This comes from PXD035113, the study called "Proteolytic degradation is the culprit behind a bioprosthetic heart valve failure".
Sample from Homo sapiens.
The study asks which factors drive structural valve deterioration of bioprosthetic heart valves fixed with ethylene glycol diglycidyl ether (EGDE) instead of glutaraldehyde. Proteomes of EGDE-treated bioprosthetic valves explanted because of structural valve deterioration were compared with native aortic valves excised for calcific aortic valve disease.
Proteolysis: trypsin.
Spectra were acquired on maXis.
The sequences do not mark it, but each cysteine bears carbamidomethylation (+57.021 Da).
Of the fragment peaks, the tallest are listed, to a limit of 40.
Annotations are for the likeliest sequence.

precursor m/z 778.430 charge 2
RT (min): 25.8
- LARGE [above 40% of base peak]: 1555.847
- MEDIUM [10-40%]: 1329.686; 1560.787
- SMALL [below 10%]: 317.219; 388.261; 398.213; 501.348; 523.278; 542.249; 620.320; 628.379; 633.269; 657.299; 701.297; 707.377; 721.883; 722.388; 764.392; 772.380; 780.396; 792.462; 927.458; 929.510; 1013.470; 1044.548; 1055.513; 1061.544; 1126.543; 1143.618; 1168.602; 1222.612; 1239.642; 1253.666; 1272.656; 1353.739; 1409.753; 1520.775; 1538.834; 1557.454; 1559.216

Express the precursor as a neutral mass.
1554.845 Da, obtained as 2 × (m/z − 1.00728).

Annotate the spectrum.
1555.847 precursor+, 1329.686 y_12+, 1239.642 b_11+, 1044.548 y_9+, 1143.618 y_10+, 722.388 y_13++ isotope, 929.510 y_8+, 388.261 y_4+, 792.462 y_7+, 1272.656 y_11+, 1168.602 b_10+, 721.883 y_13++, 1409.753 b_13+, 1055.513 b_9+, 764.392 b_7+, 501.348 y_5+, 317.219 y_3+, 1222.612 b_11-NH3+, 927.458 b_8+, 620.320 b_11++

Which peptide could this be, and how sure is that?
#1 LLGEVDHYQLALGK - firm

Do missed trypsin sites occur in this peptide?
No site was missed.

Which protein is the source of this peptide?
Ficolin-3 (FCN3, O75636), residues 200 to 213.

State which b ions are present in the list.
b7, b8, b9, b10, b11 and b13.